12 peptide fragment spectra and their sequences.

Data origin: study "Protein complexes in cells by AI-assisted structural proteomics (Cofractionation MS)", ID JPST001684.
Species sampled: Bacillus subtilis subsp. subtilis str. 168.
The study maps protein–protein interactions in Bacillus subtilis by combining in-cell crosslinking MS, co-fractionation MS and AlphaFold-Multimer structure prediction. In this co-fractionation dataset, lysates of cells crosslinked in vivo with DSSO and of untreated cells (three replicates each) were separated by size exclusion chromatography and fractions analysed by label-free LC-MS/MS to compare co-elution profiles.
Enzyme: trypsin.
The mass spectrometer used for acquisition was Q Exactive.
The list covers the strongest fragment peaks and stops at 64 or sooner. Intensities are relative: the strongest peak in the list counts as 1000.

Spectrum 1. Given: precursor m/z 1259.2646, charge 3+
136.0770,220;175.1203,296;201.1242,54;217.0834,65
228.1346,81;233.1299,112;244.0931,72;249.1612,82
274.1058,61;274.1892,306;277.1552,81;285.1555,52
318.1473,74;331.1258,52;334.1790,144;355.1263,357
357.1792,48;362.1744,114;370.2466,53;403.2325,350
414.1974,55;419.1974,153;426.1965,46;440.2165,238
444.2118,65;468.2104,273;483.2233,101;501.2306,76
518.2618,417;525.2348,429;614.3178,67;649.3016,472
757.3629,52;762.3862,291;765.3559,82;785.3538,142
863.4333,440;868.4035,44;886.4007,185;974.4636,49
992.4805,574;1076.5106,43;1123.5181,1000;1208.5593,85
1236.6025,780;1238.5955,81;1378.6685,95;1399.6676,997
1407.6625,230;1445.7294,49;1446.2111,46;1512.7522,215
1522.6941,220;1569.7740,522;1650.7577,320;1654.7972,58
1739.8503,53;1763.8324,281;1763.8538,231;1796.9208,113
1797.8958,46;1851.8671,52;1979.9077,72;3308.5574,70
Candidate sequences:
1) (pyro)-QQDLGPYTPSHTVDQLSEGGLGLYLMETLMDEVR | secure, 99%
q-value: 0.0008; Protein's organism: Bacillus subtilis; Order not shown by the fragments: Q1-D3, P6-Y7, P9-V13, S17-E18, G19-L21
Assignments: 136.0770 is imm. Y, 175.1203 is y(1), 201.1242 is internal-TV, 217.0834 is internal-SE, 228.1346 is internal-GGL, 244.0931 is internal-QD, 249.1612 is internal-LY-CO, 274.1058 is internal-SEG, 274.1892 is y(2), 277.1552 is internal-LY, 285.1555 is internal-GGLG, 318.1473 is internal-GPY, 331.1258 is internal-SEGG, 334.1790 is internal-GLY, 355.1263 is b(3), 357.1792 is internal-QDL, 362.1744 is internal-PYT, 403.2325 is y(3), 414.1974 is internal-QDLG, 419.1974 is internal-GPYT, 440.2165 is a(4), 444.2118 is internal-TVDQ, 468.2104 is b(4), 501.2306 is y(4)-NH3, 518.2618 is y(4), 525.2348 is b(5), 649.3016 is y(5), 762.3862 is y(6), 785.3538 is b(7), 863.4333 is y(7), 886.4007 is b(8), 974.4636 is y(8)-H2O, 992.4805 is y(8), 1123.5181 is y(9), 1236.6025 is y(10), 1399.6676 is y(11), 1407.6625 is b(13), 1512.7522 is y(12), 1522.6941 is b(14), 1569.7740 is y(13), 1650.7577 is b(15), 1654.7972 is y(30)²⁺, 1763.8324 is b(16), 1796.9208 is y(16), 1979.9077 is b(18)

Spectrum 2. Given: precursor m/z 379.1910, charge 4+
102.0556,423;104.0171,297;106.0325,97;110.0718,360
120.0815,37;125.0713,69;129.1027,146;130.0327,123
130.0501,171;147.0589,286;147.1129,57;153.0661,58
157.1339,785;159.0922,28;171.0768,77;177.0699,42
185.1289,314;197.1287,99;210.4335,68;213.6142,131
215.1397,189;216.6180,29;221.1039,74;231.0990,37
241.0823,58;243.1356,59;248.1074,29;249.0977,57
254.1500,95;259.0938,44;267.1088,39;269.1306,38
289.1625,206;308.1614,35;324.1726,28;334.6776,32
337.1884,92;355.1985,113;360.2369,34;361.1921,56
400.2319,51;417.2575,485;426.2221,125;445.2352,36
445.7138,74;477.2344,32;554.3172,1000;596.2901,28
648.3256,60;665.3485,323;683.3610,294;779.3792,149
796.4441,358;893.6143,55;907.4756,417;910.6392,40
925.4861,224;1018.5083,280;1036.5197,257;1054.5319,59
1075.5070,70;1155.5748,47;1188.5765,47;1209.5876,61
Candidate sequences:
1) AIC[+71.0371]TEELEHGGRK | probable, 90%
Protein's organism: Bacillus subtilis
Assignments: 102.0556 is imm. E, 110.0718 is imm. H, 129.1027 is y(1)-H2O, 147.1129 is y(1), 157.1339 is a(2), 185.1289 is b(2), 215.1397 is internal-EL-CO, 231.0990 is internal-TE, 241.0823 is internal-EE-H2O, 243.1356 is internal-EL, 249.0977 is internal-EH-H2O, 259.0938 is internal-EE, 267.1088 is internal-EH, 360.2369 is y(3), 400.2319 is y(4)-NH3, 417.2575 is y(4), 554.3172 is y(5), 665.3485 is y(6)-H2O, 683.3610 is y(6), 796.4441 is y(7), 907.4756 is y(8)-H2O, 925.4861 is y(8), 1036.5197 is y(9)-H2O, 1054.5319 is y(9), 1155.5748 is y(10)

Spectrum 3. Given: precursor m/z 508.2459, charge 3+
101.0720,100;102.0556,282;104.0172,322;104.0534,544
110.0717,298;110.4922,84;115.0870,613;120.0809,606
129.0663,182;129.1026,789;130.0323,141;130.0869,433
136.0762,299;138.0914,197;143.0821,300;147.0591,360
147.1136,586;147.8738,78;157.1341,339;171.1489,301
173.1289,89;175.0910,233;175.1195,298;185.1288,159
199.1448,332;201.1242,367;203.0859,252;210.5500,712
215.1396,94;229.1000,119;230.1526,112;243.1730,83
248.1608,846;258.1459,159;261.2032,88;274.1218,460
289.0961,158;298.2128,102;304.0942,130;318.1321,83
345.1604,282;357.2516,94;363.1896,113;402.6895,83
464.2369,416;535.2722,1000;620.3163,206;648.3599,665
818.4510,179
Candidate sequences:
1) AAMALNC[+71.0371]EIATDTK | probable, 90%
Protein's organism: Bacillus subtilis
Assignments: 102.0556 is imm. E, 104.0534 is imm. M, 115.0870 is a(2), 129.1026 is y(1)-H2O, 130.0869 is y(1)-NH3, 143.0821 is b(2), 147.1136 is y(1), 157.1341 is internal-AL-CO, 175.0910 is internal-AM-CO, 185.1288 is internal-AL, 203.0859 is internal-AM, 230.1526 is y(2)-H2O, 248.1608 is y(2), 274.1218 is b(3), 289.0961 is internal-NC[+71.0371], 318.1321 is internal-TDT, 345.1604 is b(4), 363.1896 is y(3), 464.2369 is y(4), 535.2722 is y(5), 648.3599 is y(6)

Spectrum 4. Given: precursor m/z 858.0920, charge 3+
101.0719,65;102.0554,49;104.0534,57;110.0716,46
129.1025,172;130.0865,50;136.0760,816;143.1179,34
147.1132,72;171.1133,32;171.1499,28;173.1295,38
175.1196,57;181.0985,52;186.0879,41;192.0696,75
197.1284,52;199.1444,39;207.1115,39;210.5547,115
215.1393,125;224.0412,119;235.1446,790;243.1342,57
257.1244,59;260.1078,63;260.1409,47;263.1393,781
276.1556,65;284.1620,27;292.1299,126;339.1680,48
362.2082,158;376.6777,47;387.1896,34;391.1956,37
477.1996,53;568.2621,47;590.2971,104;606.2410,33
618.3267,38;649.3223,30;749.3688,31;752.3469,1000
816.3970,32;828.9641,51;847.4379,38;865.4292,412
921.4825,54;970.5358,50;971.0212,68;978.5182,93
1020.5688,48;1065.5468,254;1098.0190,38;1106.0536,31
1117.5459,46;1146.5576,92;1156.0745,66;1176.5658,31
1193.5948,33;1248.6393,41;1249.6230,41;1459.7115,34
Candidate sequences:
1) YVVAGQMKLEEMQSILPSYEEK | secure, 99%
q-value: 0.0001; Protein's organism: Bacillus subtilis; Order not shown by the fragments: Y1-V2, A4-Q6, K8-E11, M12-Q13, P17-S18, Y19-E20
Assignments: 101.0719 is imm. Q, 102.0554 is imm. E, 104.0534 is imm. M, 129.1025 is y(1)-H2O, 130.0865 is y(1)-NH3, 136.0760 is imm. Y, 143.1179 is internal-VA-CO, 147.1132 is y(1), 171.1133 is internal-VA, 171.1499 is internal-VV-CO, 186.0879 is internal-GQ, 199.1444 is internal-VV, 215.1393 is internal-LE-CO, 235.1446 is a(2), 243.1342 is internal-LE, 257.1244 is internal-AGQ, 260.1078 is internal-QM, 260.1409 is internal-MK, 263.1393 is b(2), 276.1556 is y(2), 362.2082 is b(3), 376.6777 is y(6)²⁺, 387.1896 is y(3)-H2O, 477.1996 is internal-PSYE, 568.2621 is y(4), 606.2410 is internal-PSYEE, 618.3267 is b(6), 749.3688 is b(7), 752.3469 is y(6), 865.4292 is y(7), 978.5182 is y(8), 1065.5468 is y(9), 1248.6393 is b(11)

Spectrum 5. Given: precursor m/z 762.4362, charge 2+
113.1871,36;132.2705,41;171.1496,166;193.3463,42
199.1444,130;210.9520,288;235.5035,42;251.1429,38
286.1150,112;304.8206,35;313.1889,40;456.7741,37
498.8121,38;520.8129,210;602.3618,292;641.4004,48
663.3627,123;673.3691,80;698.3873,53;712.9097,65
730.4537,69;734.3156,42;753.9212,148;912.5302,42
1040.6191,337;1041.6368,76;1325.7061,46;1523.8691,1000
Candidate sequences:
1) VVNGNPNVKPTTRK | probable, 90%
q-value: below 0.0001; Protein's organism: Bacillus subtilis; Order not shown by the fragments: G4-N5, P6-V8, P10-K14
Assignments: 171.1496 is a(2), 199.1444 is b(2), 286.1150 is internal-NGN, 313.1889 is b(3), 520.8129 is y(9)²⁺, 602.3618 is y(5), 663.3627 is y(12)²⁺, 712.9097 is y(13)²⁺, 730.4537 is y(6), 753.9212 is prec-NH3²⁺, 1040.6191 is y(9), 1325.7061 is y(12), 1523.8691 is prec

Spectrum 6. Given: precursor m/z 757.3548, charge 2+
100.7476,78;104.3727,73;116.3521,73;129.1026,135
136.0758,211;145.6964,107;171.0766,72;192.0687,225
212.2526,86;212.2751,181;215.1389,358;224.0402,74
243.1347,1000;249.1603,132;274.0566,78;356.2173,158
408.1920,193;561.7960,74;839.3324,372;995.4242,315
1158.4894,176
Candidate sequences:
1) LEIYGVC[+71.0371]QEC[+71.0371]SK | probable, 90%
Protein's organism: Bacillus subtilis
Assignments: 129.1026 is y(1)-H2O, 136.0758 is imm. Y, 215.1389 is a(2), 243.1347 is b(2), 356.2173 is b(3), 408.1920 is y(3), 839.3324 is y(6), 995.4242 is y(8), 1158.4894 is y(9)

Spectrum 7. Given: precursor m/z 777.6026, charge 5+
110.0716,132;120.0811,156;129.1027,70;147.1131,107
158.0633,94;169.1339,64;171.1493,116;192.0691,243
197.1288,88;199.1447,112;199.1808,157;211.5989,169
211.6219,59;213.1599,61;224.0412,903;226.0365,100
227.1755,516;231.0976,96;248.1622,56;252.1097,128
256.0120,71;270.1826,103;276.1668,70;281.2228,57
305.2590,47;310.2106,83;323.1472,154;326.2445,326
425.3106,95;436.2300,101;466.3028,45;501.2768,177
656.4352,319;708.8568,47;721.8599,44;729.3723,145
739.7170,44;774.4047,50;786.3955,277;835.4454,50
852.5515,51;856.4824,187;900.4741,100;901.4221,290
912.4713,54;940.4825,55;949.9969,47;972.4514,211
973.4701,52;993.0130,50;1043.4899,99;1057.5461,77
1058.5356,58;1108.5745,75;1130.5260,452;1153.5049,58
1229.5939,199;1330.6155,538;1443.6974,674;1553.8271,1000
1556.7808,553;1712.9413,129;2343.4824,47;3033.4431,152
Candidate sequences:
1) GGHAIITADHGNADILITESGEPHTAHTTNPVPVIVTK | probable, 90%
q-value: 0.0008; Protein's organism: Bacillus subtilis; Order not shown by the fragments: G1-H3, I6-D14, E19-E22, P23-N30, P31-V32, P33-V36
Assignments: 110.0716 is imm. H, 129.1027 is y(1)-H2O, 147.1131 is y(1), 248.1622 is y(2), 252.1097 is b(3), 310.2106 is internal-PVI, 323.1472 is b(4), 436.2300 is b(5), 656.4352 is y(6), 835.4454 is b(17)²⁺, 852.5515 is y(8), 856.4824 is y(16)²⁺, 1057.5461 is y(20)²⁺, 1330.6155 is b(14), 1443.6974 is b(15), 1556.7808 is b(16)

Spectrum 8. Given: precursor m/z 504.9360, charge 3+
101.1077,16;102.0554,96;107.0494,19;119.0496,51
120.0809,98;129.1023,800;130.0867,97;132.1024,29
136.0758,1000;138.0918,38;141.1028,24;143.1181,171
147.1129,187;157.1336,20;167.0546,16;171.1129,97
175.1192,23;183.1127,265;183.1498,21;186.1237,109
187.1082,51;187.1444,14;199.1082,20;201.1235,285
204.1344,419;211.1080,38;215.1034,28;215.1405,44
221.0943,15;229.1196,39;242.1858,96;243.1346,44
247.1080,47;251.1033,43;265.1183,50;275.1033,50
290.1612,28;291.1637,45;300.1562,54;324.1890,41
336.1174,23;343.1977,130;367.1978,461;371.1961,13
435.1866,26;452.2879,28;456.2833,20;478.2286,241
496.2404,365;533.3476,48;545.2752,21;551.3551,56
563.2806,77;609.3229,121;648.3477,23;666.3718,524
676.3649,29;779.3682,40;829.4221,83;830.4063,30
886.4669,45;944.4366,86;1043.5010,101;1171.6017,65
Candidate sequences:
1) EVIKVDYGLEYGK | secure, 99%
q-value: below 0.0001; Protein's organism: Bacillus subtilis; Order not shown by the fragments: E1-V2, D6-G8
Assignments: 101.1077 is imm. K, 102.0554 is a(1), 129.1023 is y(1)-H2O, 130.0867 is y(1)-NH3, 136.0758 is imm. Y, 143.1181 is internal-GL-CO, 147.1129 is y(1), 171.1129 is internal-GL, 186.1237 is y(2)-H2O, 187.1082 is y(2)-NH3, 201.1235 is a(2), 204.1344 is y(2), 211.1080 is b(2)-H2O, 215.1034 is internal-VD, 215.1405 is internal-LE-CO, 221.0943 is internal-YG, 229.1196 is b(2), 242.1858 is internal-IK, 243.1346 is internal-LE, 300.1562 is internal-GLE, 324.1890 is b(3)-H2O, 336.1174 is internal-DYG, 343.1977 is internal-KVD, 367.1978 is y(3), 435.1866 is internal-VDYG, 452.2879 is b(4)-H2O, 456.2833 is internal-IKVD, 478.2286 is y(4)-H2O, 496.2404 is y(4), 551.3551 is b(5)-H2O, 609.3229 is y(5), 886.4669 is b(8)-H2O, 944.4366 is y(8), 1043.5010 is y(9), 1171.6017 is y(10)

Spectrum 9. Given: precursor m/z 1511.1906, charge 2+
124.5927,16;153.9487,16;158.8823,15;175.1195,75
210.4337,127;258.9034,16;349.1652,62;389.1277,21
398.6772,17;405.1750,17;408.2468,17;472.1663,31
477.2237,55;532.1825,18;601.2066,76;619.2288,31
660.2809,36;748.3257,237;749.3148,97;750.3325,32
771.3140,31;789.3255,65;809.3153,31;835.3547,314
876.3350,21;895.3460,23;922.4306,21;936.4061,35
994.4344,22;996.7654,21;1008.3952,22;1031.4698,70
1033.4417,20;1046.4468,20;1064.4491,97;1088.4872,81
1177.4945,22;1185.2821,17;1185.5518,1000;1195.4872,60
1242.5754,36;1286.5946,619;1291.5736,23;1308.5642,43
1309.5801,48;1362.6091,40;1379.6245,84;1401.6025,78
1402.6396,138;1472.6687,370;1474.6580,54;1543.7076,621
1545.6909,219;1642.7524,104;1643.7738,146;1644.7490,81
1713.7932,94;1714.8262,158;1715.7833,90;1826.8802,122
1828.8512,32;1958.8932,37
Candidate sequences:
1) AVSEGDTEFQMLAVAADTPGPVSPC[+71.0371]GAC[+71.0371]R | probable, 90%
Assignments: 175.1195 is y(1), 349.1652 is y(2), 389.1277 is internal-SEGD, 405.1750 is internal-EFQ, 477.2237 is y(4), 660.2809 is b(7), 748.3257 is y(6), 771.3140 is b(8)-H2O, 789.3255 is b(8), 835.3547 is y(7), 936.4061 is b(9), 1031.4698 is y(9), 1046.4468 is b(10)-H2O, 1064.4491 is b(10), 1088.4872 is y(10), 1177.4945 is b(11)-H2O, 1185.5518 is y(11), 1195.4872 is b(11), 1286.5946 is y(12), 1291.5736 is b(12)-NH3, 1308.5642 is b(12), 1309.5801 is y(25)-NH3²⁺, 1362.6091 is b(13)-NH3, 1379.6245 is b(13), 1401.6025 is y(13), 1472.6687 is y(14), 1543.7076 is y(15), 1642.7524 is y(16), 1713.7932 is y(17), 1826.8802 is y(18)

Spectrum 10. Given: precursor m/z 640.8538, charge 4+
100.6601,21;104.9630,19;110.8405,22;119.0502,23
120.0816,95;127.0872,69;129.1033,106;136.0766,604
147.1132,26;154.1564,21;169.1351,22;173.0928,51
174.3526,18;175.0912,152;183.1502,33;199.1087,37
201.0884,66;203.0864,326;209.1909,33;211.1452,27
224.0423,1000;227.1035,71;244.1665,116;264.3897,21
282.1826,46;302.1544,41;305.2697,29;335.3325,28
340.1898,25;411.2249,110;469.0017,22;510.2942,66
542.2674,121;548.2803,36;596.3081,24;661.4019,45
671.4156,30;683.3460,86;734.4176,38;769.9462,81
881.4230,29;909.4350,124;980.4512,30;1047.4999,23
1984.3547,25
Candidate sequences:
1) YKEVYPELAEQLELAIKGELPK | probable, 90%
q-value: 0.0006; Protein's organism: Bacillus subtilis; Order not shown by the fragments: Y1-Y5, P6-E7, E10-I16, K17-L20
Assignments: 129.1033 is y(1)-H2O, 136.0766 is imm. Y, 147.1132 is y(1), 244.1665 is y(2), 340.1898 is internal-PEL, 411.2249 is internal-PELA, 661.4019 is y(12)-NH3²⁺, 671.4156 is y(6), 683.3460 is b(5), 734.4176 is y(13)²⁺, 769.9462 is y(14)²⁺, 909.4350 is b(7)

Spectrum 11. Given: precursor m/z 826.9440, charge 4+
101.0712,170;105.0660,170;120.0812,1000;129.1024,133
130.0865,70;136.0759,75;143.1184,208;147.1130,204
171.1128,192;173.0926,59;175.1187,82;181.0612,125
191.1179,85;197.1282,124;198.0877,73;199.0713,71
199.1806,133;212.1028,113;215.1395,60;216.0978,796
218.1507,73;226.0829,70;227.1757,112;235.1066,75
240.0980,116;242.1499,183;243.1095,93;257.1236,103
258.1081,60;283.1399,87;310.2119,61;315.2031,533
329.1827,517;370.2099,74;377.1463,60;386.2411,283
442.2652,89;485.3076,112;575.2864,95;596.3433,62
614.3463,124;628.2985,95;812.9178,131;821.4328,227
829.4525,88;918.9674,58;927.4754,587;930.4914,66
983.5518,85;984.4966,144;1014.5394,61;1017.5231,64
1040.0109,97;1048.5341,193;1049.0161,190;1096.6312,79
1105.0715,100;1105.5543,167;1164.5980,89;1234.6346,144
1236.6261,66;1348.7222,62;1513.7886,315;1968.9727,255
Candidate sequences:
1) SQLLTAIQQLIQNPDQPVSTINLVDDRER | probable, 90%
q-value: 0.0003; Protein's organism: Bacillus subtilis; Order not shown by the fragments: S1-Q2, T5-A6, I7-Q9, P14-D15, P17-D25, D26-E28
Assignments: 101.0712 is imm. Q, 175.1187 is y(1), 198.0877 is b(2)-H2O, 199.0713 is b(2)-NH3, 216.0978 is b(2), 329.1827 is b(3), 370.2099 is internal-IQQ, 442.2652 is b(4), 575.2864 is y(4), 596.3433 is b(6)-H2O, 614.3463 is b(6), 812.9178 is y(14)-NH3²⁺, 821.4328 is y(14)²⁺, 918.9674 is y(16)-NH3²⁺, 927.4754 is y(16)²⁺, 983.5518 is b(9), 984.4966 is y(17)²⁺, 1040.0109 is y(18)-NH3²⁺, 1048.5341 is y(18)²⁺, 1096.6312 is b(10), 1105.0715 is y(19)²⁺, 1513.7886 is y(13)

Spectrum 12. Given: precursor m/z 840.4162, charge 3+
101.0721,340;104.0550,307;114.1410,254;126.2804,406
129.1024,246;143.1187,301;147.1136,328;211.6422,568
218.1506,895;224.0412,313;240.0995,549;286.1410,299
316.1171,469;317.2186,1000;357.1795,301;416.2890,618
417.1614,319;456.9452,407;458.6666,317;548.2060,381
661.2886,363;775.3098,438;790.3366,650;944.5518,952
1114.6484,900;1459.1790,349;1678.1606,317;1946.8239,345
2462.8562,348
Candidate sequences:
1) MTDEAIEMVEQQGLDQTAIVVAK | probable, 90%
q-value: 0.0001; Protein's organism: Bacillus subtilis; Order not shown by the fragments: M1-A5, M8-Q12, G13-L14, D15-I19
Assignments: 101.0721 is imm. Q, 104.0550 is imm. M, 129.1024 is y(1)-H2O, 147.1136 is y(1), 218.1506 is y(2), 286.1410 is internal-GLD, 316.1171 is internal-DEA, 317.2186 is y(3), 357.1795 is internal-VEQ, 416.2890 is y(4), 417.1614 is internal-TDEA, 548.2060 is b(5), 661.2886 is b(6), 790.3366 is b(7), 944.5518 is y(9), 1114.6484 is y(11)